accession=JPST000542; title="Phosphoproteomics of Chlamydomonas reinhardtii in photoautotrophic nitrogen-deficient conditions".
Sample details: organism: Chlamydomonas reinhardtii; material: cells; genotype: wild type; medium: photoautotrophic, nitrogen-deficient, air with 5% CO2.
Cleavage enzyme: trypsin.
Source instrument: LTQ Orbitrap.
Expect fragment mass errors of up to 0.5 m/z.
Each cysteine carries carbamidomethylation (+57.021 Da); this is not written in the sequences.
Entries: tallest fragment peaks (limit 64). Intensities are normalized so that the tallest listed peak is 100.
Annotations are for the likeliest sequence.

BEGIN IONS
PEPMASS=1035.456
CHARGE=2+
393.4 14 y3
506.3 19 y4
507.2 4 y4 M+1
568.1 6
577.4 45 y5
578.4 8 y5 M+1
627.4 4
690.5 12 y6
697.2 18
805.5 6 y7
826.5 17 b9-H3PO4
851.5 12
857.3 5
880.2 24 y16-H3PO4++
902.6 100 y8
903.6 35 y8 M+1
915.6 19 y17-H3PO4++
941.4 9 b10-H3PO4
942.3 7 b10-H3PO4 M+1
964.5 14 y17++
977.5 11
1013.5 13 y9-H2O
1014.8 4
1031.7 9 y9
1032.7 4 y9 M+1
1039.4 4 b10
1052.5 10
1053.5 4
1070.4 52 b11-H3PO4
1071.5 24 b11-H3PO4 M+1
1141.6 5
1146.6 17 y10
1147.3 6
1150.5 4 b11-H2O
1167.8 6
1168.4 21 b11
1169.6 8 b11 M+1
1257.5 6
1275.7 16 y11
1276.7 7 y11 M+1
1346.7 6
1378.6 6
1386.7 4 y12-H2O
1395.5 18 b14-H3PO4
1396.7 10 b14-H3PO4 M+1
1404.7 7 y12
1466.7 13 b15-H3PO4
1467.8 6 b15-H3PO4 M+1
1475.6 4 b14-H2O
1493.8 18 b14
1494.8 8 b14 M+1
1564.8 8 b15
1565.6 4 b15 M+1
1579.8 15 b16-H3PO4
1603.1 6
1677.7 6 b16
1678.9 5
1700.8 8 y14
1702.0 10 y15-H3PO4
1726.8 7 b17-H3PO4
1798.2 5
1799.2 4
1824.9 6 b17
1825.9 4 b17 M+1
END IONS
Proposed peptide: AAAGVS(+79.97)EEEDEPDIALFAR 0.99
Modifications: phosphorylation on S6
Elemental formula: C85H133N22O36P
Cleavages seen: 13 of 18
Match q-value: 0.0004
Neutral mass: 2068.897 Da